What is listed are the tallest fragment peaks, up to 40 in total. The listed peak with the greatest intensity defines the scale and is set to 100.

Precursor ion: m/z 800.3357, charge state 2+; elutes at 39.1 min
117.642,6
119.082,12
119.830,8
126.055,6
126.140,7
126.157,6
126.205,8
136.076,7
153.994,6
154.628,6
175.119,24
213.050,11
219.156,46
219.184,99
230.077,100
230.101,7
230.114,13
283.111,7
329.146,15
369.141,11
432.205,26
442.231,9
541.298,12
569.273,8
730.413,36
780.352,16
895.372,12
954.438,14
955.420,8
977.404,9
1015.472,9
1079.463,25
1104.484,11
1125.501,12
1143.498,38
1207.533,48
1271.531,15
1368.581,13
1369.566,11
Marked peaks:
175.119 → y1 +R
780.352 → y6
895.372 → y7 +D
1271.531 → y11
230.077 → b2 +DN
329.146 → b3 +V
1079.463 → y9-CH4SO
1207.533 → y11-CH4SO
213.050 → b2-NH3
369.141 → b4-NH3
230.114 → int GAT
Proposed sequence: DNVGATM(+15.99)DSM(+15.99)ELER [0.90]
PTMs: oxidation on M7 and oxidation on M10
Monoisotopic mass: 1598.6552 Da
Mass error: +1.0 ppm
Intensity explained: 39%
Bond coverage: 5 of 13
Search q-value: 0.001
Protein: Elongation factor G, mitochondrial (mEFG1, Q9VM33)
Protein positions: 79-92
Neutral mass: 1598.657 Da
Residues the ladder does not order: D1-N2, G4-M7, S9-E13

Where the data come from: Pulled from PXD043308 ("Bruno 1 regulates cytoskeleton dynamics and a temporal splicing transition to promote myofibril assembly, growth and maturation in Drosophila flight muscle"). The sample was sourced from Drosophila melanogaster. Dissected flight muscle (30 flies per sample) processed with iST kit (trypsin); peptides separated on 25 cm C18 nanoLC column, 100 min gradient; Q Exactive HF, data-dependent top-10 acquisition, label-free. Sample details: material: flight muscle. Proteolytic enzyme: trypsin. The instrument in this experiment was Q Exactive HF; ions were fragmented by HCD.